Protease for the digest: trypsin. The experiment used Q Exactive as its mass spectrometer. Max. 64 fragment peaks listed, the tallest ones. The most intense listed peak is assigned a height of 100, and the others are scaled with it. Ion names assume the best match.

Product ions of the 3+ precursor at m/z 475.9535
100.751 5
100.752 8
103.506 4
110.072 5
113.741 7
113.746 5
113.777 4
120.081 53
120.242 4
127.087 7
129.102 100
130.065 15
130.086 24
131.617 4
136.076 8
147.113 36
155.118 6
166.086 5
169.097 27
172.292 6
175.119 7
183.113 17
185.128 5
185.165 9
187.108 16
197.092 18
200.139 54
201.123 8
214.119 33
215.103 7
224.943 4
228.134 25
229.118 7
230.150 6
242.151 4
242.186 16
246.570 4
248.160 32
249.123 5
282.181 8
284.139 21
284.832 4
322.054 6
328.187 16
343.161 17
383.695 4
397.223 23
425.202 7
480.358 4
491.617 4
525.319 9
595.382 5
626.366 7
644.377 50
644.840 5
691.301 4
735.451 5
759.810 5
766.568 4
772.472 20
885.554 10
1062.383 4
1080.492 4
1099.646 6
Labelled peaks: 147.113 is y1; 248.160 is y2; 644.377 is y5; 772.472 is y6; 885.554 is y7; 1099.646 is y9; 214.119 is b2; 129.102 is y1-18; 130.086 is y1-17; 230.150 is y2-18; 626.366 is y5-18; 197.092 is b2-17; 425.202 is b4-17; 328.187 is internal LDV; 343.161 is internal NLD; 397.223 is internal PWI; 525.319 is internal IKPW
Candidates, best first: {"VNLDVIKPWITK": "99%"}
Mods: none | Mass error: -0.3 ppm | Matched intensity: 48% | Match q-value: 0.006 | Observed mass: 1424.839 Da